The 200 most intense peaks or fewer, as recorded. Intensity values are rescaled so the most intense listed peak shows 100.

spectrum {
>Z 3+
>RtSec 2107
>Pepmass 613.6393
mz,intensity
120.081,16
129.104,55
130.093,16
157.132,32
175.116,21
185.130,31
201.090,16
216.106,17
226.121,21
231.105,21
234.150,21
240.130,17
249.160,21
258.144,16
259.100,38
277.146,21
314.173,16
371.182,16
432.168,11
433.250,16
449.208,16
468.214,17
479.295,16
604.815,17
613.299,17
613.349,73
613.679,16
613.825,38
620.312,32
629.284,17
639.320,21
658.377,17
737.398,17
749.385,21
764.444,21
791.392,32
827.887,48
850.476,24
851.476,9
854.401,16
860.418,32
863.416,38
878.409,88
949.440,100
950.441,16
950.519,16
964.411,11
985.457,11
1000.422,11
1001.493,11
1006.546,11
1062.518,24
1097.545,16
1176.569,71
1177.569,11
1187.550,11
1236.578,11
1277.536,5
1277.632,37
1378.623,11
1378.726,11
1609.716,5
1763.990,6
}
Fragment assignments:
878.409	y7
949.440	y8
1062.518	y9
1176.569	y10
1277.632	y11
639.320	y11++
827.887	y14++
863.416	y15++
185.130	b2
314.173	b3
129.104	y1-H2O
854.401	y15-H2O++
157.132	a2
258.144	internal EK
120.081	F immonium
950.441	y8 iso1
1177.569	y10 iso1
Potential peptides:
1. IAEFTTNLAEEEEKSK (99%)
Molecular formula: C79H127N19O31; Share of listed intensity explained: 43%; Stretches of unproven order: F4-T5, E10-K16

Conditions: Species of origin: Cyprinus carpio. Sample details: material: skin mucus; treatment: Ichthyophthirius multifiliis exposure by cohabitation; time: 9 days post-exposure; group: exposed 9 days. The digest was prepared with trypsin. These spectra were measured on TripleTOF 5600.